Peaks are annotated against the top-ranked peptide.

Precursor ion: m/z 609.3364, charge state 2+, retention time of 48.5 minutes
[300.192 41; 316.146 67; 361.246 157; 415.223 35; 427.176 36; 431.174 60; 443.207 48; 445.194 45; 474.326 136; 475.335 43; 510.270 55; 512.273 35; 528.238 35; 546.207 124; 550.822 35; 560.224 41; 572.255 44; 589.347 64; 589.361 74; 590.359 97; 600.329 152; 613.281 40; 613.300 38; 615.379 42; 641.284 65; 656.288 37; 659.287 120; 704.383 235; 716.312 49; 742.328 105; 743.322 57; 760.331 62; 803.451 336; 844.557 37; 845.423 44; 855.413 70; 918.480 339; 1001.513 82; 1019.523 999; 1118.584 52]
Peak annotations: 300.192: b3; 361.246: y3; 415.223: b4; 431.174: internal-TDVD; 445.194: internal-DDIT; 474.326: y4; 510.270: y9^2; 589.361: y5; 600.329: precursor-H2O^2; 704.383: y6; 803.451: y7; 918.480: y8; 1001.513: y9-H2O; 1019.523: y9; 1118.584: y10
Peptide call: VVTDVDDITLK
Assignment confidence: 99%
Modifications: none
Molecular formula: C53H92N12O20
Precursor error: +2.6 ppm
Matched intensity: 66%
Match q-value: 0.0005
Neutral mass: 1216.658 Da
Order not shown by the fragments: T9-K11

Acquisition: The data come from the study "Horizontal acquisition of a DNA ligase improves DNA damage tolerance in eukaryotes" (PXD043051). Organism of origin: Adineta vaga. Experimental condition: material: whole animal soluble protein extract. Peptides were generated by digestion with trypsin. Spectra were acquired on timsTOF Pro.